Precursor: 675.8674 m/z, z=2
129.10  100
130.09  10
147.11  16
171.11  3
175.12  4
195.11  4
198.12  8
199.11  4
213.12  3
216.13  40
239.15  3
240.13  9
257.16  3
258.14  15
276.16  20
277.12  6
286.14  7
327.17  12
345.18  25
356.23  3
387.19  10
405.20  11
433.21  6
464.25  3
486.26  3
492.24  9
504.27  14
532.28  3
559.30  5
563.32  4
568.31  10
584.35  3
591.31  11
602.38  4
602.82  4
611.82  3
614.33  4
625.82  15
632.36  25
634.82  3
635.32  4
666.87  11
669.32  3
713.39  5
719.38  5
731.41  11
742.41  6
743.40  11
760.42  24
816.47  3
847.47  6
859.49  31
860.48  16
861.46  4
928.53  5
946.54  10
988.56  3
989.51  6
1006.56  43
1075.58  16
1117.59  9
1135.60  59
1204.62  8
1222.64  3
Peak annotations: 129.10 (y1-H2O), 130.09 (y1-NH3), 147.11 (y1), 198.12 (b2-H2O), 199.11 (b2-NH3), 216.13 (b2), 257.16 (int. QK), 258.14 (y2-H2O), 276.16 (y2), 277.12 (int. EF), 327.17 (b3-H2O), 345.18 (b3), 356.23 (int. VQK), 387.19 (y3-H2O), 405.20 (y3), 464.25 (a4), 486.26 (y4-H2O), 492.24 (b4), 504.27 (y4), 559.30 (y9-H2O^2), 563.32 (a5), 568.31 (y9^2), 591.31 (b5), 602.82 (b10^2), 632.36 (y5), 666.87 (prec-H2O^2), 719.38 (b6), 742.41 (y6-H2O), 743.40 (y6-NH3), 760.42 (y6), 847.47 (b7), 859.49 (y7), 928.53 (b8-H2O), 946.54 (b8), 1006.56 (y8), 1075.58 (b9), 1117.59 (y9-H2O), 1135.60 (y9), 1204.62 (b10)
Call: SKEFVQKVEEK
P(correct): 0.99
Modified residues: none
Formula: C60H99N15O20
Monoisotopic mass: 1349.7191 Da
Share of listed intensity explained: 82%
Cleavages seen: 9 of 10
Protein's organism: Homo sapiens
Neutral mass: 1349.720 Da
Order not shown by the fragments: S1-K2

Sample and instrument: Source species: Homo sapiens. Conditions of this sample: strain: HCC1937; material: cells; extract: HLA class I bound peptides (immunoprecipitation); method: Q Exactive. Fragmentation method: HCD.